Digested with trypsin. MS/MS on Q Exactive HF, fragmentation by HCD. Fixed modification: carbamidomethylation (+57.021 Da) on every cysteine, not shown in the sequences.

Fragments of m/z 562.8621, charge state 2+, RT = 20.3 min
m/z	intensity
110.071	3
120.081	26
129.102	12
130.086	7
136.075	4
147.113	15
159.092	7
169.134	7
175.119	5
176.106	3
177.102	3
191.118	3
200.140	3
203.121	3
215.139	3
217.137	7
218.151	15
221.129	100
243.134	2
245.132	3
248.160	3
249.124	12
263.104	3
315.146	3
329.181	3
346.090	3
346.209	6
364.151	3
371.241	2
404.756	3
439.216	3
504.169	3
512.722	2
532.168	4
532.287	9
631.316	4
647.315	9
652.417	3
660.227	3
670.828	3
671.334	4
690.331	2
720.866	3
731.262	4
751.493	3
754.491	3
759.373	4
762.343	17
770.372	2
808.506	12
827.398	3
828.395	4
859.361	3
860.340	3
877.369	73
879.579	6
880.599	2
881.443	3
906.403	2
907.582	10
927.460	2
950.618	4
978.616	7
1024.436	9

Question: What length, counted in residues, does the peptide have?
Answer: Residues: 11.

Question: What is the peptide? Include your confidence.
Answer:
- TLRPALVGVAK: 0.99

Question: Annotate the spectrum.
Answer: y2 at 218.151; y1 at 147.113; y1-H2O at 129.102; b8 at 808.506; b9 at 907.582; y1-NH3 at 130.086; b10 at 978.616; a9 at 879.579; a10 at 950.618; y2-H2O at 200.140; b2 at 215.139; b6 at 652.417; b8^2 at 404.756; y8 at 754.491; b7 at 751.493; b3 at 371.241
Further peaks fit a co-eluting peptide: TFDDDWQAK [z=2] - b2 at 249.124; y3 at 346.209; b3 at 364.151; y4 at 532.287; y5 at 647.315; y6 at 762.343; y7 at 877.369; y8 at 1024.436